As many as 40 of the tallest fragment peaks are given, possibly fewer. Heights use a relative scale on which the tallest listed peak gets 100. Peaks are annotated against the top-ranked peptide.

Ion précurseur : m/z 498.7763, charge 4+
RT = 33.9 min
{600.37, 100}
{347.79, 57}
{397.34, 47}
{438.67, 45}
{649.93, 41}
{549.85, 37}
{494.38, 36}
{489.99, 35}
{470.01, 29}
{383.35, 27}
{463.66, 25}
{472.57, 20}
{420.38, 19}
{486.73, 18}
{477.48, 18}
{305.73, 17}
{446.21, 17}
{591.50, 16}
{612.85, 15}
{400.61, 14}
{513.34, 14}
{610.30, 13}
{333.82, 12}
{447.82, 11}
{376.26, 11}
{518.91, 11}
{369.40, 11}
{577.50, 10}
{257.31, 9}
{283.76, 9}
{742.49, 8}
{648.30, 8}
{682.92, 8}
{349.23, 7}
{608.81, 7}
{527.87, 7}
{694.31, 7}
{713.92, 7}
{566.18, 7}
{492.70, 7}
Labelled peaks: y1 +K(tmt) 376.26; y2 +H 513.34; y2 2+ 257.31; y3 +P 610.30; y3 2+ 305.73; y4 2+ +S 349.23; y7 2+ +VAA 470.01; y8 2+ +C(cam) 549.85; y9 2+ +T 600.37; y10 2+ +V 649.93; y11 2+ +Q 713.92; y12 2+ +G 742.49; b4 566.18; b4 2+ 283.76; b5 +Q 694.31; b5 2+ 347.79; b6 2+ +V 397.34; b7 2+ +T 447.82; b8 2+ +C(cam) 527.87; b9 2+ +V 577.50; b10 2+ +A 612.85; b11 2+ +A 648.30; y9-H2O 2+ 591.50; b12-H2O 2+ 682.92; y6 2+ or b2-H2O 420.38; b8-H2O 2+ or y13 3+ 518.91; precursor-H2O 4+ 494.38
Peptide call: (tmt)-AHAGQVTC(cam)VAASPHK(tmt) (confidence 99%)
Mods: a TMT 6/10/11-plex tag on the N-terminus, carbamidomethylation on C8 and a TMT 6/10/11-plex tag on K15
Monoisotopic mass: 1991.0777 Da
Explained intensity: 69%
Cleavages seen: 12 of 14
Protein: Methylosome protein WDR77 (Wdr77, Q99J09)
Residues: 165-179
Species: Mus musculus
Residues whose order the peaks leave open: A1-A3

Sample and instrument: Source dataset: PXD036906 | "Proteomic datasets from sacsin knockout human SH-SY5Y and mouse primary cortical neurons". The sample was prepared from Mus musculus. The proteins were cleaved with trypsin. Dissociation method: CID. Fragment m/z values are accurate only to about 0.5.